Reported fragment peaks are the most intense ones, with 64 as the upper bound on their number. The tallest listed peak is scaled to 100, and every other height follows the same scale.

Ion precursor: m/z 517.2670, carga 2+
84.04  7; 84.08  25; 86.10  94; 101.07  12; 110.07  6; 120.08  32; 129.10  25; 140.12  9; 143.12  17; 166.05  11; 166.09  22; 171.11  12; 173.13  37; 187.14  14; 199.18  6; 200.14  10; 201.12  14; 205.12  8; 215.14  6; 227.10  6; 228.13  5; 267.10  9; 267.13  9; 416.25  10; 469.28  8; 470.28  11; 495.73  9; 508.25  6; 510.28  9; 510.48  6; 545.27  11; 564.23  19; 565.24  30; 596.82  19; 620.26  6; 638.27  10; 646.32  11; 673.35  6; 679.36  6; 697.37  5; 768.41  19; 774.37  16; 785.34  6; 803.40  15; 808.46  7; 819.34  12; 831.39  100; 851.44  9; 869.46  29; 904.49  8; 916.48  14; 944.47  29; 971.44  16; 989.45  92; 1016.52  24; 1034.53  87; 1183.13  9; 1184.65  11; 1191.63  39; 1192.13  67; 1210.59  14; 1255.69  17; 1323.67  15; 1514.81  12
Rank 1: RMWATQGLA [fairly confident, 95%]
Elemental formula: C45H72N14O12S
Precursor mass error: +1.9 ppm
Bond coverage: 5 of 8
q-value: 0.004
Organism: Homo sapiens
Ions assigned: b4 at 545.27, b5 at 646.32, b6 at 774.37, b7 at 831.39, b8 at 944.47, a7 at 803.40, a8 at 916.48, imm. Q-17 at 84.04, imm. L/I at 86.10, imm. Q at 101.07

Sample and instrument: The sample analysed here came from Homo sapiens. Experimental condition: run type: fraction series; strain: SK-N-MC expressing HLA-A*02:01; material: cells; health: Ewing sarcoma; treatment: untreated; extract: HLA class I peptides (bb7.2 immunoprecipitation); fraction: 10. The spectra come from peptides that were not subjected to protease digestion. Spectra from Orbitrap Fusion.